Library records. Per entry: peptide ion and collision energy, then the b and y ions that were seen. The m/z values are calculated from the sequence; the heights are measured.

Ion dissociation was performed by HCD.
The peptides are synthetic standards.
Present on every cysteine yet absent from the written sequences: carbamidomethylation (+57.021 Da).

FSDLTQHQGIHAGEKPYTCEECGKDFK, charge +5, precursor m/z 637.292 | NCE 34
(294.181, 100) <y2>
(147.113, 62) <y1>
(831.369, 33) <y13²⁺>
(235.108, 32) <b2>
(754.355, 28) <y6>
(350.135, 27) <b3>
(594.325, 20) <y5>
(767.321, 19) <y12²⁺>
(409.208, 18) <y3>
(831.042, 16) <y21³⁺>
(810.366, 14) <b21³⁺>
(883.398, 14) <y7>
(1172.471, 12) <y9>
(1012.440, 12) <y8>
(1012.459, 12) <y26³⁺>
(907.411, 12) <y23³⁺>
(959.919, 12) <y16²⁺>
(924.401, 10) <y15²⁺>
(925.415, 10) <b24³⁺>
(724.337, 9) <b19³⁺>
(564.266, 5) <b5>
(377.681, 5) <y6²⁺>

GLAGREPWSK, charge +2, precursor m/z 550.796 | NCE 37
(930.479, 100) <y8>
(234.145, 78) <y2>
(171.113, 61) <b2>
(147.113, 56) <y1>
(867.447, 55) <b8>
(584.315, 49) <b6>
(859.442, 39) <y7>
(420.224, 28) <y3>
(455.272, 26) <b5>
(517.277, 25) <y4>
(465.743, 23) <y8²⁺>
(954.479, 21) <b9>
(681.368, 21) <b7>
(522.285, 10) <y9²⁺>
(242.150, 7) <b3>
(430.225, 5) <y7²⁺>
(646.320, 4) <y5>
(341.188, 4) <b7²⁺>
(434.227, 3) <b8²⁺>
(477.743, 2) <b9²⁺>

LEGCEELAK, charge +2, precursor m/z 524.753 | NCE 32
(806.371, 100) <y7>
(243.134, 39) <b2>
(935.414, 35) <y8>
(147.113, 29) <y1>
(218.150, 10) <y2>
(749.350, 10) <y6>
(589.319, 9) <y5>
(460.277, 9) <y4>

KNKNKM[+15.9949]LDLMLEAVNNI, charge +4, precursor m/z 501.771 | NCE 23
(616.828, 100) <b10²⁺>
(773.410, 38) <b13²⁺>
(673.370, 35) <b11²⁺>
(132.102, 35) <y1>
(551.308, 32) <b9²⁺>
(624.994, 16) <b16³⁺>
(822.944, 16) <b14²⁺>
(737.891, 15) <b12²⁺>
(515.942, 14) <b13³⁺>
(492.263, 11) <b12³⁺>
(449.249, 9) <b11³⁺>
(879.966, 9) <b15²⁺>
(360.188, 5) <y3>
(411.555, 5) <b10³⁺>
(246.145, 5) <y2>
(530.293, 5) <y5>
(548.965, 4) <b14³⁺>
(586.980, 4) <b15³⁺>
(494.766, 4) <b8²⁺>
(459.256, 4) <y4>
(772.420, 2) <y7>
(437.252, 2) <b7²⁺>

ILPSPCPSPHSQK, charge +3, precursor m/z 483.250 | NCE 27
(519.245, 100) <y9²⁺>
(611.288, 65) <y11²⁺>
(780.400, 37) <y7>
(227.175, 21) <b2>
(562.761, 20) <y10²⁺>
(1037.483, 13) <y9>
(596.315, 8) <y5>
(470.719, 7) <y8²⁺>
(940.431, 4) <y8>
(362.203, 3) <y3>
(390.704, 3) <y7²⁺>
(667.830, 2) <y12²⁺>
(147.113, 2) <y1>
(1124.515, 2) <y10>
(298.661, 2) <y5²⁺>
(668.344, 1) <b6>
(683.347, 1) <y6>
(499.262, 1) <y4>
(275.171, 1) <y2>

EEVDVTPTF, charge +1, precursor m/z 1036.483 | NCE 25
(364.187, 100) <y3>
(465.234, 78) <y4>
(673.304, 65) <b6>
(572.256, 32) <b5>
(473.188, 27) <b4>
(358.161, 10) <b3>
(259.092, 9) <b2>
(267.134, 9) <y2>
(871.404, 4) <b8>
(770.357, 4) <b7>
(778.398, 3) <y7>
(564.303, 2) <y5>
(679.330, 1) <y6>
(166.086, 1) <y1>

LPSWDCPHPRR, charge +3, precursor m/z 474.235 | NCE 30
(605.780, 100) <y9²⁺>
(654.307, 50) <y10²⁺>
(411.711, 39) <y6²⁺>
(562.264, 31) <y8²⁺>
(175.119, 15) <y1>
(469.225, 10) <y7²⁺>
(211.144, 4) <b2>
(428.273, 3) <y3>
(331.696, 1) <y5²⁺>

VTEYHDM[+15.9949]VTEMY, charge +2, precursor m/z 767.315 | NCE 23
(1221.509, 100) <b10>
(611.258, 56) <b10²⁺>
(313.122, 53) <y2>
(182.081, 36) <y1>
(676.779, 31) <b11²⁺>
(991.419, 30) <b8>
(1352.550, 27) <b11>
(1092.467, 20) <b9>
(892.351, 12) <b7>
(1204.465, 10) <y9>
(546.737, 10) <b9²⁺>
(745.315, 9) <b6>
(201.123, 9) <b2>
(630.288, 8) <b5>
(1333.508, 7) <y10>
(543.212, 7) <y4>
(442.164, 6) <y3>
(496.213, 4) <b8²⁺>
(330.166, 3) <b3>
(717.781, 2) <y11²⁺>
(446.679, 2) <b7²⁺>
(642.280, 2) <y5>
(1041.402, 1) <y8>

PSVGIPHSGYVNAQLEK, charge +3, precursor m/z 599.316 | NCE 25
(849.944, 100) <y16²⁺>
(671.841, 84) <y12²⁺>
(806.428, 75) <y15²⁺>
(756.894, 65) <y14²⁺>
(185.092, 46) <b2>
(801.446, 36) <y7>
(344.692, 34) <b7²⁺>
(147.113, 30) <y1>
(1108.563, 23) <y10>
(454.266, 19) <b5>
(702.378, 17) <y6>
(1021.531, 16) <y9>
(704.354, 15) <b14²⁺>
(388.208, 13) <b8²⁺>
(728.383, 11) <y13²⁺>
(284.160, 11) <b3>
(547.785, 10) <b11²⁺>
(498.251, 9) <b10²⁺>
(551.319, 8) <b6>
(341.182, 8) <b4>
(1342.675, 7) <y12>
(276.155, 7) <y2>
(416.719, 6) <b9²⁺>

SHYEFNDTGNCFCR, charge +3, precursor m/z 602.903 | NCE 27
(813.313, 100) <y6>
(642.249, 56) <y4>
(482.218, 51) <y3>
(517.204, 45) <b4>
(893.342, 42) <b7>
(756.292, 39) <y5>
(225.098, 34) <b2>
(335.150, 30) <y2>
(664.273, 29) <b5>
(778.315, 24) <b6>
(914.361, 18) <y7>
(388.162, 18) <b3>
(321.628, 17) <y4²⁺>
(175.119, 14) <y1>
(447.175, 14) <b7²⁺>
(497.699, 13) <b8²⁺>
(457.684, 10) <y7²⁺>
(1051.412, 9) <b9>
(994.390, 8) <b8>
(1029.388, 8) <y8>
(378.649, 7) <y5²⁺>
(663.246, 6) <b11²⁺>
(407.160, 4) <y6²⁺>
(1165.454, 4) <b10>
(583.231, 2) <b10²⁺>
(389.661, 2) <b6²⁺>
(241.613, 2) <y3²⁺>
(526.209, 1) <b9²⁺>

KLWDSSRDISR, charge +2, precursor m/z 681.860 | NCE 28
(375.235, 100) <y3>
(988.485, 65) <b8>
(410.717, 54) <y7²⁺>
(543.293, 42) <b4>
(175.119, 39) <y1>
(820.427, 39) <y7>
(561.270, 19) <y9²⁺>
(1188.601, 16) <b10>
(617.812, 14) <y10²⁺>
(490.262, 14) <y4>
(428.266, 8) <b3>
(242.186, 7) <b2>
(262.151, 7) <y2>
(1101.569, 6) <b9>
(873.458, 6) <b7>

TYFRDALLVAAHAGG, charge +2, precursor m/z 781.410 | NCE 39
(980.520, 100) <b8>
(1221.663, 90) <b11>
(1150.625, 74) <b10>
(1150.633, 74) <y12>
(867.436, 62) <b7>
(1079.588, 38) <b9>
(341.157, 37) <y4>
(683.315, 16) <b5>
(754.352, 13) <b6>
(265.118, 13) <b2>
(490.764, 12) <b8²⁺>
(540.298, 12) <b9²⁺>
(568.288, 7) <b4>
(434.222, 6) <b7²⁺>
(611.335, 6) <b11²⁺>
(412.187, 6) <b3>
(412.194, 6) <y5>
(483.231, 6) <y6>
(133.061, 4) <y2>
(204.098, 4) <y3>

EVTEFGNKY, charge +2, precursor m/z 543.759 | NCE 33
(628.309, 100) <y5>
(858.399, 65) <y7>
(481.241, 64) <y4>
(310.176, 44) <y2>
(229.118, 35) <b2>
(757.352, 24) <y6>
(182.081, 22) <y1>
(424.219, 15) <y3>
(330.166, 7) <b3>
(314.658, 4) <y5²⁺>
(459.209, 3) <b4>
(429.703, 2) <y7²⁺>
(957.468, 2) <y8>
(606.277, 1) <b5>

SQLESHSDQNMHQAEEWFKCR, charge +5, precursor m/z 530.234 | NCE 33
(610.313, 100) <y4>
(463.245, 91) <y3>
(216.098, 71) <b2>
(695.820, 53) <y10²⁺>
(335.150, 49) <y2>
(796.392, 36) <y5>
(398.700, 34) <y5²⁺>
(175.119, 33) <y1>
(1125.515, 31) <y8>
(655.949, 29) <y15³⁺>
(627.290, 27) <y9²⁺>
(563.261, 23) <y8²⁺>
(925.435, 18) <y6>
(305.660, 11) <y4²⁺>
(730.646, 10) <y17³⁺>
(682.315, 8) <b6>
(1253.573, 7) <y9>
(527.742, 7) <y7²⁺>
(232.126, 6) <y3²⁺>